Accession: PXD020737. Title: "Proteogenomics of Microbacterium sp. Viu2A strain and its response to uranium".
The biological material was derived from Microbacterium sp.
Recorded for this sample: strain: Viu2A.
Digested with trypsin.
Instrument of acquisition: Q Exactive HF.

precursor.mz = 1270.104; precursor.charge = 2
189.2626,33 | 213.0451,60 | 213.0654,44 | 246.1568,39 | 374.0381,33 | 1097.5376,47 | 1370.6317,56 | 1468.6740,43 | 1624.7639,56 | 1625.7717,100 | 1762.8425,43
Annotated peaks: 246.1568 -> y2 +AR | 1468.6740 -> y14 | 1624.7639 -> y16 +GV | 1625.7717 -> y16 iso1
Peptide call: TLEATFDHGVVTGDTITGGYEEAR [60%]
Observed mass: 2538.193 Da